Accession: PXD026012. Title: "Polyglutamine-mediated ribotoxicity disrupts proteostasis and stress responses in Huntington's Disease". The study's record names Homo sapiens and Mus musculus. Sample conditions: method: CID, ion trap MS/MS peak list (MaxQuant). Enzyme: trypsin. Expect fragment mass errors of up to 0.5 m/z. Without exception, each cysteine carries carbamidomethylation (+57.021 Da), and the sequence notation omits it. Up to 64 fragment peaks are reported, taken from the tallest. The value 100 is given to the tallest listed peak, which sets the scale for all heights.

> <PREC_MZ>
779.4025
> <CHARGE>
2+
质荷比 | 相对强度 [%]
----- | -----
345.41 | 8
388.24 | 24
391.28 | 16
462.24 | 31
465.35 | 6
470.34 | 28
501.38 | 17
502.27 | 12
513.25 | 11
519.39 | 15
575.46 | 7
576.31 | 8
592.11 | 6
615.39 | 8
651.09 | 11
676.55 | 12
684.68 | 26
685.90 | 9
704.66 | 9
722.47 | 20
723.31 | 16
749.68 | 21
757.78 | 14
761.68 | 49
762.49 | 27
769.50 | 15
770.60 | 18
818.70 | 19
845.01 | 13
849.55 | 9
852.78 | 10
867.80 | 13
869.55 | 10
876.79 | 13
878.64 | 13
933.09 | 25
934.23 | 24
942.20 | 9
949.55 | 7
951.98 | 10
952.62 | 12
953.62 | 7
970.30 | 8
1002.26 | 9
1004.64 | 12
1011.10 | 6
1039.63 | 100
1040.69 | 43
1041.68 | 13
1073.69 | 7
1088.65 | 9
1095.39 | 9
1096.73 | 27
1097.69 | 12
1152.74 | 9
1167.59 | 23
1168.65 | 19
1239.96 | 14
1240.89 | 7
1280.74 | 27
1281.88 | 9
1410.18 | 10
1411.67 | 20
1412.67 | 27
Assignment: (+43.01)-FQSISTEFLALMK [85%]
Formula: C71H112N16O21S | Calculated mass: 1556.7909 Da | Matched intensity: 42% | Cleavages seen: 10 of 12
Fragment annotation: 1039.63 [y9+], 1040.69 [y9+ isotope], 462.24 [y4+], 1280.74 [b11+], 684.68 [y12++], 388.24 [b3-H2O+], 1167.59 [b10+], 1411.67 [b12+], 722.47 [y6+], 1168.65 [b10+ isotope], 770.60 [p-H2O++], 501.38 [b4-H2O+], 391.28 [y3+], 519.39 [b4+], 952.62 [y8+], 1152.74 [y10+], 1281.88 [b11+ isotope], 575.46 [y5+], 953.62 [y8+ isotope]